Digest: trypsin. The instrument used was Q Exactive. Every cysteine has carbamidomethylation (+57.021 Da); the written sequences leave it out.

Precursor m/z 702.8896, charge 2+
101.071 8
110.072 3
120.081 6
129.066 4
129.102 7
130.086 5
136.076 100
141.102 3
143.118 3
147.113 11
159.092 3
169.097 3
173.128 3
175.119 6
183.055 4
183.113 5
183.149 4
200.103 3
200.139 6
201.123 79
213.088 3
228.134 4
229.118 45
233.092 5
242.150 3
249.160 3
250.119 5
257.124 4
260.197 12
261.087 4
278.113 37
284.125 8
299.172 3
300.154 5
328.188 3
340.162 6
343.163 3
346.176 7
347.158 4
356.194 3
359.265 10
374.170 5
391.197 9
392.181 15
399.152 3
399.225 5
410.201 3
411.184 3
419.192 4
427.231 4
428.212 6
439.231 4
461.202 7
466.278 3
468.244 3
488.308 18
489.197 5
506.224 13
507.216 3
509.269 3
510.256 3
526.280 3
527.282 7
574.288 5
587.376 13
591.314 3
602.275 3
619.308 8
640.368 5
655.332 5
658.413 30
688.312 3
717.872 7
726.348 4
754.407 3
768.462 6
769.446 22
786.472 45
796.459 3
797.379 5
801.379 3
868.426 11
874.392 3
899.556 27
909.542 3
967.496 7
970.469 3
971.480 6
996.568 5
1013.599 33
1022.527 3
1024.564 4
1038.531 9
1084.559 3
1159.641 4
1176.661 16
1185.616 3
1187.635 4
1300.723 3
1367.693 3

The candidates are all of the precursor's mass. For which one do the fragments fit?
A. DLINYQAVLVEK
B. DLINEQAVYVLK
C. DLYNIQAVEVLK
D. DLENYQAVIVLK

C
The counts of b and y ions that match are 8 for A, 5 for B, 14 for C and 5 for D.

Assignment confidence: secure
Fragment annotation:
101.071	immonium Q
129.102	y1-H2O
130.086	y1-NH3
136.076	immonium Y
147.113	y1
200.103	int(QA)
200.139	int(NI-CO)
201.123	a2
228.134	int(NI)
229.118	b2
242.150	int(IQ)
250.119	int(YN-CO)
260.197	y2
278.113	int(YN)
299.172	int(QAV)
300.154	int(AVE)
328.188	int(VEV)
356.194	int(NIQ)
359.265	y3
374.170	b3-H2O
391.197	int(LYN)
392.181	b3
399.225	int(AVEV)
427.231	int(NIQA)
428.212	int(QAVE)
488.308	y4
489.197	b4-NH3
506.224	b4
587.376	y5
591.314	a5
619.308	b5
658.413	y6
768.462	y7-H2O
769.446	y7-NH3
786.472	y7
801.379	b7-NH3
899.556	y8
996.568	y9-NH3
1013.599	y9
1159.641	y10-NH3
1176.661	y10